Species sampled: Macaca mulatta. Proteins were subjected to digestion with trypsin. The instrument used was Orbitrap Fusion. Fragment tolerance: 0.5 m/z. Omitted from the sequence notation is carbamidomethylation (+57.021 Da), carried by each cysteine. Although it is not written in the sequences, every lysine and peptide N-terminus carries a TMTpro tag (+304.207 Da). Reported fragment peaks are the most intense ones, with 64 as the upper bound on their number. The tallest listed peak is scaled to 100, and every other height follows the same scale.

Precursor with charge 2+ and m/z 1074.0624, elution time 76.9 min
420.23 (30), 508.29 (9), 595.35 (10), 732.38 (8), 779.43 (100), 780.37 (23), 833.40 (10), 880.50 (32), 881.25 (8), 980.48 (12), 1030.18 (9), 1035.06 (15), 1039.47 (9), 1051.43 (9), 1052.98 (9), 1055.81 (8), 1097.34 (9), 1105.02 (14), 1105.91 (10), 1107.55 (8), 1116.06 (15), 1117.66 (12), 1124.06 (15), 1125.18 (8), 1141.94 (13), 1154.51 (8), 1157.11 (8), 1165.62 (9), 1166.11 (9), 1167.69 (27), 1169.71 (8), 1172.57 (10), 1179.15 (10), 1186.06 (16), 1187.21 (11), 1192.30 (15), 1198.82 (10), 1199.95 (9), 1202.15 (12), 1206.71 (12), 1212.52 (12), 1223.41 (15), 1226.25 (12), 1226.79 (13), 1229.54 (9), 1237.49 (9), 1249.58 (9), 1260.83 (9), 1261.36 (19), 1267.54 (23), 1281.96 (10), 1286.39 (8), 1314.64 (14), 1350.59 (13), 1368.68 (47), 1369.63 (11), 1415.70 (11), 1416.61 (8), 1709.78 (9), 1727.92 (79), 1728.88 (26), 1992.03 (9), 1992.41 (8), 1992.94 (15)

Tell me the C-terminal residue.
It is lysine (K).

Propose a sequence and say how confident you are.
DPSGATFTWTPSSGK (99%)

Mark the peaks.
420.23,b1
508.29,y2
595.35,y3
732.38,b5
779.43,y5
780.37,y5+i
833.40,b6
880.50,y6
980.48,b7
1167.69,y8
1249.58,b9-H2O
1267.54,b9
1314.64,y9
1350.59,b10-H2O
1368.68,b10
1369.63,b10+i
1415.70,y10
1416.61,y10+i
1727.92,y14
1728.88,y14+i